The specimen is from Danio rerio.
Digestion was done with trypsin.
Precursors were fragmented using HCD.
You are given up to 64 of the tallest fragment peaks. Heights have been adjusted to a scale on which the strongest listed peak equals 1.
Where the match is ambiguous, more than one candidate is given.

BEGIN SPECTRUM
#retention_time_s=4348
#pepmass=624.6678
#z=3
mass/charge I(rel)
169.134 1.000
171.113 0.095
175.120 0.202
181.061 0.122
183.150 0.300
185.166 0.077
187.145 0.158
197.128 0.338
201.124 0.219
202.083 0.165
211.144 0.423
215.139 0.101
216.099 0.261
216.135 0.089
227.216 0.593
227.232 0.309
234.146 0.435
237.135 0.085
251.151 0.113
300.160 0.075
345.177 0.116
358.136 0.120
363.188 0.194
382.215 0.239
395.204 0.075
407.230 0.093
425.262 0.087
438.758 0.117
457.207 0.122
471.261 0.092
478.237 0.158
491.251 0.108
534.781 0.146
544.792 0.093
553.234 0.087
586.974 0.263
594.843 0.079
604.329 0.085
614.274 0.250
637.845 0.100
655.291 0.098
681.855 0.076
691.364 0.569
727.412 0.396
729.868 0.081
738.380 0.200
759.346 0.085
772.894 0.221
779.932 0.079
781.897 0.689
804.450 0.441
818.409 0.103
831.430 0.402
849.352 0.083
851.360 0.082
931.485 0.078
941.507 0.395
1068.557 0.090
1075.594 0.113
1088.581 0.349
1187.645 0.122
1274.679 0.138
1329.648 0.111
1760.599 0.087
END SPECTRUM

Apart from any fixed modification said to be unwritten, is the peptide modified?
No, none.

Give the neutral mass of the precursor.
1870.982 Da [(m/z − 1.00728) × 3].

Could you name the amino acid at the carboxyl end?
K, that is, lysine.

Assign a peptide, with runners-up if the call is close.
LPVSNSSVFHISLQESK
Posterior probability: 0.99

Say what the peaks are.
- 169.134: internal PV-CO
- 183.150: a2
- 197.128: internal PV
- 201.124: internal IS
- 202.083: internal SN
- 211.144: b2
- 216.135: y2-H2O
- 234.146: y2
- 251.151: internal HI
- 345.177: y3-H2O
- 363.188: y3
- 471.261: y8++
- 491.251: y4
- 534.781: b10++
- 544.792: y9++
- 586.974: y16+++
- 604.329: y5
- 637.845: y11++
- 691.364: y6
- 729.868: y13-NH3++
- 738.380: y13++
- 772.894: y14-H2O++
- 781.897: y14++
- 804.450: y7
- 831.430: y15++
- 931.485: b9
- 941.507: y8
- 1068.557: b10
- 1088.581: y9
- 1187.645: y10
- 1274.679: y11